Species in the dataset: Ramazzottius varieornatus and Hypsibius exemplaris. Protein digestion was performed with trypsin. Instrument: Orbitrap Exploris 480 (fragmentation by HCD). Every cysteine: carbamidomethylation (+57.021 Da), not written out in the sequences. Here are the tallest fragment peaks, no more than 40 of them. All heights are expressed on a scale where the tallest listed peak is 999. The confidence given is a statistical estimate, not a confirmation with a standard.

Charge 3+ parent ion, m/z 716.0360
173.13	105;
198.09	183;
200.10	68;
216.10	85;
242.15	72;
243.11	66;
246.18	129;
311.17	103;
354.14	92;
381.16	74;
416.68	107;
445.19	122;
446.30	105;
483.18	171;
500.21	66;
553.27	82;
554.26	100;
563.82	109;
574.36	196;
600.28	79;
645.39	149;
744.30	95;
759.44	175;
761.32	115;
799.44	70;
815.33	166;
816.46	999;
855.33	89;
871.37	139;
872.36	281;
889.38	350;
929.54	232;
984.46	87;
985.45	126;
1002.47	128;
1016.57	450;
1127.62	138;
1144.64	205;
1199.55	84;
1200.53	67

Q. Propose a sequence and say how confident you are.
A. QAGNEFNAGIQSIGNAGATVVK 0.99

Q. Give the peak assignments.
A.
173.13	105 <y3++>;
198.09	183 <int QS-H2O>;
200.10	68 <b2>;
216.10	85 <int QS>;
242.15	72 <int IQ>;
243.11	66 <int AGN>;
246.18	129 <y2>;
311.17	103 <?>;
354.14	92 <b4-NH3>;
381.16	74 <?>;
416.68	107 <?>;
445.19	122 <?>;
446.30	105 <y4>;
483.18	171 <b5-NH3>;
500.21	66 <b5>;
553.27	82 <?>;
554.26	100 <?>;
563.82	109 <y12-H2O++>;
574.36	196 <y6>;
600.28	79 <?>;
645.39	149 <y7>;
744.30	95 <b7-NH3>;
759.44	175 <y8>;
761.32	115 <b7>;
799.44	70 <y9-NH3>;
815.33	166 <b8-NH3>;
816.46	999 <y9>;
855.33	89 <?>;
871.37	139 <b9-H2O>;
872.36	281 <b9-NH3>;
889.38	350 <b9>;
929.54	232 <y10>;
984.46	87 <b10-H2O>;
985.45	126 <b10-NH3>;
1002.47	128 <b10>;
1016.57	450 <y11>;
1127.62	138 <?>;
1144.64	205 <y12>;
1199.55	84 <b12-H2O>;
1200.53	67 <b12-NH3>

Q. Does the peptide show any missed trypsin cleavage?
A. The peptide contains none.

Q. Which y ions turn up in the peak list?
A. y2, y3, y4, y6, y7, y8, y9, y10, y11 and y12.

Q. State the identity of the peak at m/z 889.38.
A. The peak at m/z 889.38 is assigned to b9, which represents the first 9 residues (QAGNEFNAG), charge 1+.